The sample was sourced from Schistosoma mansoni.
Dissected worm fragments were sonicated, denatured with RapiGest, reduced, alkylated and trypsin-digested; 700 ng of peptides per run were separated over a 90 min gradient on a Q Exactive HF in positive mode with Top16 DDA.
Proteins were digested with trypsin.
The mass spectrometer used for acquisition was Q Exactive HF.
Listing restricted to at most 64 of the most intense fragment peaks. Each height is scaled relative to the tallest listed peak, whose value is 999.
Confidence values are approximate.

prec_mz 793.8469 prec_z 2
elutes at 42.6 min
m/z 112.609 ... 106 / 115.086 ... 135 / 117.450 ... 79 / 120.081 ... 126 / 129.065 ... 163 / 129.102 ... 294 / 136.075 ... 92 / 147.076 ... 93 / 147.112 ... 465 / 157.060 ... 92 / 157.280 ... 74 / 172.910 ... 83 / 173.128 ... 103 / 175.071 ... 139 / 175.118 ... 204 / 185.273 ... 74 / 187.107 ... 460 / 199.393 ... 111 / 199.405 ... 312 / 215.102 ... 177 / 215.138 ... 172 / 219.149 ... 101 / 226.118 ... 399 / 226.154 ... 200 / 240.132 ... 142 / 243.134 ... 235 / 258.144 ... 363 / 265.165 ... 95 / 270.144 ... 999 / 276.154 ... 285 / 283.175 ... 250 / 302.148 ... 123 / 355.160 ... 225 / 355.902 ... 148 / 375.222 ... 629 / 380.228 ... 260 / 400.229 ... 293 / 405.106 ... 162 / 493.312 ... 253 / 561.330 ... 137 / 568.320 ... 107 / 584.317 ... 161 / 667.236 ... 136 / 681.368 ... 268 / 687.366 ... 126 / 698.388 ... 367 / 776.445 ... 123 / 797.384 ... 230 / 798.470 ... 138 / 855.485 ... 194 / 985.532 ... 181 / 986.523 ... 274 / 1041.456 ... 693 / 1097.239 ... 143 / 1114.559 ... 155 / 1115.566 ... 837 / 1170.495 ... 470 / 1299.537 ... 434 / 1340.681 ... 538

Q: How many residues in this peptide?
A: Residue count: 13.

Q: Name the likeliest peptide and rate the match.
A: SSIEEDEC(+57.02)YVVEK
P(correct): 99%

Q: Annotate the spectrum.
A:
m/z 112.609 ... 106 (n/a) / 115.086 ... 135 (n/a) / 117.450 ... 79 (n/a) / 120.081 ... 126 (n/a) / 129.065 ... 163 (n/a) / 129.102 ... 294 (y1-H2O) / 136.075 ... 92 (immonium Y) / 147.076 ... 93 (a2) / 147.112 ... 465 (y1) / 157.060 ... 92 (b2-H2O) / 157.280 ... 74 (n/a) / 172.910 ... 83 (n/a) / 173.128 ... 103 (n/a) / 175.071 ... 139 (b2) / 175.118 ... 204 (n/a) / 185.273 ... 74 (n/a) / 187.107 ... 460 (n/a) / 199.393 ... 111 (n/a) / 199.405 ... 312 (n/a) / 215.102 ... 177 (n/a) / 215.138 ... 172 (n/a) / 219.149 ... 101 (n/a) / 226.118 ... 399 (n/a) / 226.154 ... 200 (n/a) / 240.132 ... 142 (n/a) / 243.134 ... 235 (n/a) / 258.144 ... 363 (y2-H2O) / 265.165 ... 95 (n/a) / 270.144 ... 999 (b3-H2O) / 276.154 ... 285 (y2) / 283.175 ... 250 (n/a) / 302.148 ... 123 (n/a) / 355.160 ... 225 (n/a) / 355.902 ... 148 (n/a) / 375.222 ... 629 (y3) / 380.228 ... 260 (n/a) / 400.229 ... 293 (n/a) / 405.106 ... 162 (int(DEC(+57.02))) / 493.312 ... 253 (n/a) / 561.330 ... 137 (n/a) / 568.320 ... 107 (n/a) / 584.317 ... 161 (n/a) / 667.236 ... 136 (n/a) / 681.368 ... 268 (n/a) / 687.366 ... 126 (n/a) / 698.388 ... 367 (n/a) / 776.445 ... 123 (n/a) / 797.384 ... 230 (y6) / 798.470 ... 138 (n/a) / 855.485 ... 194 (n/a) / 985.532 ... 181 (n/a) / 986.523 ... 274 (n/a) / 1041.456 ... 693 (y8) / 1097.239 ... 143 (n/a) / 1114.559 ... 155 (n/a) / 1115.566 ... 837 (n/a) / 1170.495 ... 470 (y9) / 1299.537 ... 434 (y10) / 1340.681 ... 538 (n/a)

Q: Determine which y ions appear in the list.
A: y1, y2, y3, y6, y8, y9 and y10.

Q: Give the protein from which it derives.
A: Subfamily M3A non-peptidase homologue (M03 family) (A0A3Q0KT12), residues 507 to 519.

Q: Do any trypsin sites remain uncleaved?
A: No site was missed.

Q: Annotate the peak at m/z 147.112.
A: m/z 147.112 represents y1, namely the last residue (K), charge 1+.